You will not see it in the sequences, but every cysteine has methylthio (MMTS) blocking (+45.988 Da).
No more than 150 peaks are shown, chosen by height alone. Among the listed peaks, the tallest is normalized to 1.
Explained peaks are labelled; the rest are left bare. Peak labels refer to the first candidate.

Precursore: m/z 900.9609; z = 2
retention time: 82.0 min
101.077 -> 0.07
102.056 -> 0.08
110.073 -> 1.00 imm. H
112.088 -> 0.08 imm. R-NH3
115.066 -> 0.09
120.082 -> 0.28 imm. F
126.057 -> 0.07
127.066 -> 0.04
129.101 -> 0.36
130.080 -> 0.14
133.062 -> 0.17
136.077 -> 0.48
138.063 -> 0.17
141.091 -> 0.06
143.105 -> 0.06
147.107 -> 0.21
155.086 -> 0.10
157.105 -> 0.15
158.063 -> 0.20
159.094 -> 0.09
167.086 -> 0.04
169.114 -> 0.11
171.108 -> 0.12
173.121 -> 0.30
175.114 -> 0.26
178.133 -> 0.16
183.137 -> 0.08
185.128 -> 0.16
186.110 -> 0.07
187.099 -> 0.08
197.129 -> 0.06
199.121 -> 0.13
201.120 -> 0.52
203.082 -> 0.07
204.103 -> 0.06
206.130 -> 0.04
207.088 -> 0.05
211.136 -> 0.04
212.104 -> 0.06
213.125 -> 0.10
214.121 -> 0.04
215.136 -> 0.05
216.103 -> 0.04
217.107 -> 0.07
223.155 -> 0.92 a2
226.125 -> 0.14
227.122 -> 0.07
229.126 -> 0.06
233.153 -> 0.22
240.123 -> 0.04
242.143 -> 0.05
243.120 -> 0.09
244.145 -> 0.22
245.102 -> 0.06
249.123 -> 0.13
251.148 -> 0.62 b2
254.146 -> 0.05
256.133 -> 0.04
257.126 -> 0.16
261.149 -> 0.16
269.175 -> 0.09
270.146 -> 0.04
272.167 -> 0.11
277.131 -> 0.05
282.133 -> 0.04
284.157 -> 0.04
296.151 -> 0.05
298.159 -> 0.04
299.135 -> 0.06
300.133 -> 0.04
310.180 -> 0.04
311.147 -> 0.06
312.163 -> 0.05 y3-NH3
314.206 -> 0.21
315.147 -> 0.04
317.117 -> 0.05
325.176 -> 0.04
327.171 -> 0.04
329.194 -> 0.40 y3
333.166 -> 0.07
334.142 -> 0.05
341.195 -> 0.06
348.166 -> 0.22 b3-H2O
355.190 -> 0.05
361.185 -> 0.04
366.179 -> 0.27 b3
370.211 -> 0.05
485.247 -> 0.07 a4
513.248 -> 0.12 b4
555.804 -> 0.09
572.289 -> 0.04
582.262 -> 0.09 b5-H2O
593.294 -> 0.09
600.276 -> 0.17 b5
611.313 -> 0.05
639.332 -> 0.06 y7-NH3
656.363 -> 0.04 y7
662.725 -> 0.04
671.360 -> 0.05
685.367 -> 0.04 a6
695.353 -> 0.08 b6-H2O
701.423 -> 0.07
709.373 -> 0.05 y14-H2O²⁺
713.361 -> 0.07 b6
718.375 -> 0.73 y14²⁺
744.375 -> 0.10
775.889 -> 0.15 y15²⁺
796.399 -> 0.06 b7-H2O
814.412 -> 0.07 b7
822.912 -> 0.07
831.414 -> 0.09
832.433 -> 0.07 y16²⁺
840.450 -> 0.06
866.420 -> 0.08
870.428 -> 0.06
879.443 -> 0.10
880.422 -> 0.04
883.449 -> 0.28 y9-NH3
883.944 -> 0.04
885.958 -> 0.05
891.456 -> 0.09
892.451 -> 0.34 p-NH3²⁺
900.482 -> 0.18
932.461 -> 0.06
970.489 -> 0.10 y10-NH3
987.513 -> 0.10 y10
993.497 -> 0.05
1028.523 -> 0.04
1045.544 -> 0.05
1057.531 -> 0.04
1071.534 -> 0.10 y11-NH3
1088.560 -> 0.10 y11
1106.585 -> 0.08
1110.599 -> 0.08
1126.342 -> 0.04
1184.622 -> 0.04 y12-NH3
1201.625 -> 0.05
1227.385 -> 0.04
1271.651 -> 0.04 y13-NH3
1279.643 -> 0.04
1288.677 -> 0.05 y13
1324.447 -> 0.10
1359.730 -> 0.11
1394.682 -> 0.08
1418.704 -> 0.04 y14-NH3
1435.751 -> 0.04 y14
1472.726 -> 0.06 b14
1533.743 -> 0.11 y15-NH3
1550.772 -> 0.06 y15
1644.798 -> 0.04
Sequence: HIDFSLTSPFGGGRPGR (0.99)
Modifications: none | Formula: C80H121N25O23 | Monoisotopic mass: 1799.9067 Da | Error: +0.3 ppm | Intensity explained: 41% | Backbone bonds with an ion: 9 of 16 | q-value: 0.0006 | Observed mass: 1799.907 Da | Order not fixed by the main ion series: S8-F10, G11-R14, P15-R17

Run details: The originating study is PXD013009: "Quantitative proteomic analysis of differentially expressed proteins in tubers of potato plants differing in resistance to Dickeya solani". Material from Solanum tuberosum was analysed. The study compares tuber proteomes of potato cultivars and diploid Solanum hybrid clones that are highly resistant or susceptible to the soft-rot bacterium Dickeya solani. Tubers were wounded and inoculated with bacteria, mock-inoculated with water, or left intact, and sampled 8 hours later for label-free proteomics. The sample: material: tuber tissue. The digestion used trypsin. Measurements were performed with Q Exactive as the instrument.